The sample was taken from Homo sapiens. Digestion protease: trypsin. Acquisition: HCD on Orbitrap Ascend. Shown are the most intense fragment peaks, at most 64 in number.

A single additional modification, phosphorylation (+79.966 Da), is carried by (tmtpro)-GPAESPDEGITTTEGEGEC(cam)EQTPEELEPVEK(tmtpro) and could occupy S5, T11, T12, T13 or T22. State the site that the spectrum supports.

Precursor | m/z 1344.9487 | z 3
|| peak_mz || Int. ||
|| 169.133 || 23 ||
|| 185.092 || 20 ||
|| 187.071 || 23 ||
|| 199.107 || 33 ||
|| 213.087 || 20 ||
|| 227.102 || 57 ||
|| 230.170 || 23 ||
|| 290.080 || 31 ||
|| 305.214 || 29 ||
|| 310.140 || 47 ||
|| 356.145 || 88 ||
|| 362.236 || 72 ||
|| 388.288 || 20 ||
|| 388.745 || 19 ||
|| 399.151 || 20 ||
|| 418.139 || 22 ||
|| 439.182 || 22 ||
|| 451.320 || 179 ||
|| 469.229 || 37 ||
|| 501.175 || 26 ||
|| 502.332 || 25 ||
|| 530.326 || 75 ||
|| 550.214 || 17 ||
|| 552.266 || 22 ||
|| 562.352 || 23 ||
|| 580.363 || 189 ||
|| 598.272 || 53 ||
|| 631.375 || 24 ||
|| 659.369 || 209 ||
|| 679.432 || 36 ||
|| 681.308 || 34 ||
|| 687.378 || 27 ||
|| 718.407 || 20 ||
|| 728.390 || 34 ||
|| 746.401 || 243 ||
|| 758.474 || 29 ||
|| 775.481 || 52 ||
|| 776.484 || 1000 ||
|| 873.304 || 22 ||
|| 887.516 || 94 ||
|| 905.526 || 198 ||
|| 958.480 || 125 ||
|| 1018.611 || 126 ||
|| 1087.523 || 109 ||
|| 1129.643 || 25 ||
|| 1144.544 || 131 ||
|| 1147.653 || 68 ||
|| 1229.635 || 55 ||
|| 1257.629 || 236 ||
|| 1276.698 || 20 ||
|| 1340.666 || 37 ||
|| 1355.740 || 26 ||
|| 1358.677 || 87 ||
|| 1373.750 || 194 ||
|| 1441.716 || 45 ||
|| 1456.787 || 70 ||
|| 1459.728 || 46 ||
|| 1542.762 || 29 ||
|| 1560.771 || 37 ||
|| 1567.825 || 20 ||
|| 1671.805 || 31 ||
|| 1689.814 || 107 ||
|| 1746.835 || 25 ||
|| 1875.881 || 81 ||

The modification resides on T22; written in full, (tmtpro)-GPAESPDEGITTTEGEGEC(cam)EQT(ph)PEELEPVEK(tmtpro). Looking at b13 at 1560.771, b14 at 1689.814 and b16 at 1875.881, the match is with T22, not with T13. With the modification on T22 there is a fit to b12 at 1459.728, b14 at 1689.814 and b16 at 1875.881; with it on T12 there is not. b11 at 1358.677, b14 at 1689.814 and b16 at 1875.881 will fit T22 but will not fit T11.

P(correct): 99%
Interpreted peaks: 776.48 = y4, 746.40 = b5, 1257.63 = b10, 659.37 = b4, 905.53 = y5, 1373.75 = y9, 580.36 = y2, 451.32 = y1, 1144.54 = b9, 1018.61 = y6, 958.48 = b7, 1087.52 = b8, 1689.81 = b14, 887.52 = y5-H2O, 356.15 = internal PEE, 1358.68 = b11, 1875.88 = b16, 530.33 = b3, 362.24 = b1, 1456.79 = y10-H3PO4, 1147.65 = y7, 227.10 = internal PE, 1229.64 = a10, 598.27 = internal PEELE, 1459.73 = b12, 1441.72 = b12-H2O, 1560.77 = b13, 469.23 = internal PEEL, 1340.67 = b11-H2O, 679.43 = y3, 728.39 = b5-H2O, 199.11 = internal PE-CO, 290.08 = internal EC(cam), 1671.81 = b14-H2O, 1542.76 = b13-H2O, 758.47 = y4-H2O, 305.21 = intact tag, 687.38 = y9 2+, 1355.74 = y9-H2O, 1129.64 = y7-H2O, 502.33 = a3, 1746.84 = b15, 631.38 = a4, 562.35 = y2-H2O, 187.07 = internal EG, 418.14 = internal C(cam)EQ, 399.15 = internal PDEG, 213.09 = internal PD, 718.41 = a5, 185.09 = internal SP, 1276.70 = y8, 388.75 = y4 2+